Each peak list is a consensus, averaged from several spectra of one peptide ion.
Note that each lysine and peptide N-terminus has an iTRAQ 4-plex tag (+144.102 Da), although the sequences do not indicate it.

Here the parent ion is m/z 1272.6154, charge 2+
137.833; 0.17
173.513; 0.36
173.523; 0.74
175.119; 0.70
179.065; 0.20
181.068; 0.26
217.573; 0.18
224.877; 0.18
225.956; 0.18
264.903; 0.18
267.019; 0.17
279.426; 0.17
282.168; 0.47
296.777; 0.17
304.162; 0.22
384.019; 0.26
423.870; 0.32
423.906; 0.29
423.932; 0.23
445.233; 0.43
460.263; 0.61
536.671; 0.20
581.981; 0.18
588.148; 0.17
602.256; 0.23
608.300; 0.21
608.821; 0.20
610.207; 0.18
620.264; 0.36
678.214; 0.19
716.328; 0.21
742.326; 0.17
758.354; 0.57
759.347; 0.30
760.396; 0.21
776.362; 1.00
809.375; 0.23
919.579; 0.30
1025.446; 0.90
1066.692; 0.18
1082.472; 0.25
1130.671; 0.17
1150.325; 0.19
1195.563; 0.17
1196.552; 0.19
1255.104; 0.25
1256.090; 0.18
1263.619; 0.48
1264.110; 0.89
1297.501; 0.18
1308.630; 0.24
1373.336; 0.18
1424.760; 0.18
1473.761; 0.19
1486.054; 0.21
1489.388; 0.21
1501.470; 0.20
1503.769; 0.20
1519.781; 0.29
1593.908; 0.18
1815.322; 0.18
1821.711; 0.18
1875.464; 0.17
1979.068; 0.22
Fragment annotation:
175.119: y1 +R
304.162: y2 +E
460.263: y3 +R
776.362: y6 +SND
1519.781: y13
760.396: y13^2+
282.168: b1 +H
445.233: b2 +Y
608.300: b3 +Y
809.375: b5 +SN
1025.446: b7 +TD
1082.472: b8 +G
1195.563: b9 +L
1308.630: b10 +I
758.354: y6-H2O
759.347: y6-NH3
1263.619: prec-H2O^2+
1264.110: prec-NH3^2+
1196.552: b9 isotope
Peptide call: HYYSNTDGLIFVVDSNDRER
Conf.: 0.99
Elemental formula: C108[13C]3H166N31[15N]O37
Calculated mass: 2543.2163 Da
Explained intensity: 46%
Source protein: ADP-ribosylation factor 1 (ARF1, Q7KQL3)
Location: 80-99
Species: Plasmodium falciparum

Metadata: Sample from Plasmodium falciparum. Peptide fragmentation: HCD.